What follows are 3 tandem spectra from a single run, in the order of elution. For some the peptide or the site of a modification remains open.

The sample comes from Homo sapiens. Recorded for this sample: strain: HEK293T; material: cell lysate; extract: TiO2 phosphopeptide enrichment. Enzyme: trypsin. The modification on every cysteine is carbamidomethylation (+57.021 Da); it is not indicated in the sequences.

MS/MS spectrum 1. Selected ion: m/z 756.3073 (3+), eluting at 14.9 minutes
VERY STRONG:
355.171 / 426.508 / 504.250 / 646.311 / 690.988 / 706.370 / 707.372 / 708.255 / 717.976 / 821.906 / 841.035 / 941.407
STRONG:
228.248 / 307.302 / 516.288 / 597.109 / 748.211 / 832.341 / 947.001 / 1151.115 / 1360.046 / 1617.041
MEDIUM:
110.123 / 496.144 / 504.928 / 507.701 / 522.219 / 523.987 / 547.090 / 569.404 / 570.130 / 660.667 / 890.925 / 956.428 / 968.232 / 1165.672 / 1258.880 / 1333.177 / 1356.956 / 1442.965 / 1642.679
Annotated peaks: no assignments
Possible identities: no peptide assigned
Observed mass: 2265.900 Da

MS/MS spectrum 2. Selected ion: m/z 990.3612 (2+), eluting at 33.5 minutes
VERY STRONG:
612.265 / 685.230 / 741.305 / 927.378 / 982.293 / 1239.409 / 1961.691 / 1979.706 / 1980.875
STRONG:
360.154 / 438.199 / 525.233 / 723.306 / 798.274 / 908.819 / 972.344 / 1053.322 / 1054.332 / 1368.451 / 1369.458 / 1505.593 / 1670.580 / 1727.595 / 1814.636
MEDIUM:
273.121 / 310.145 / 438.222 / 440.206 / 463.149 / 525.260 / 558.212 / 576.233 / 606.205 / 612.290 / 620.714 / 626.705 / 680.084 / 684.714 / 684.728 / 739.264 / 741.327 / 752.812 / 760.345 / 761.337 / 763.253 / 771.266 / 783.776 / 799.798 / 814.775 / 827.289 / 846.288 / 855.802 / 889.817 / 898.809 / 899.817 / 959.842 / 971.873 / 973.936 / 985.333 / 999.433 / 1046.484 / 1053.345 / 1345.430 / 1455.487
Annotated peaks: no assignments
Possible identities: no confident match
Observed mass: 1978.708 Da

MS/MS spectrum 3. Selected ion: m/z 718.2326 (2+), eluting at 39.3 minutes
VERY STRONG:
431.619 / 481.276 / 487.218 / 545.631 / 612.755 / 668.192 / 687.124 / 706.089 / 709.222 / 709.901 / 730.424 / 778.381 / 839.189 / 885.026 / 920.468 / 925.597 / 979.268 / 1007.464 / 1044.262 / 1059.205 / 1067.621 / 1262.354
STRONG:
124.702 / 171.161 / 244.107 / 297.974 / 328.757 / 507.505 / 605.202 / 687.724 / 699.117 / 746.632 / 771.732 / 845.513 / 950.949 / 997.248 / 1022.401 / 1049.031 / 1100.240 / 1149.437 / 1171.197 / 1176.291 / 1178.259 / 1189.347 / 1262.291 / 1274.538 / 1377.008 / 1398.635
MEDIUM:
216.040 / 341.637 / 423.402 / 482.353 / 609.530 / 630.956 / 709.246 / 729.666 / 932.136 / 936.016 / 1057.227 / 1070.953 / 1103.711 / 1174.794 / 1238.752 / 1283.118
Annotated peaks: no assignments
Possible identities: no confident match
Observed mass: 1434.451 Da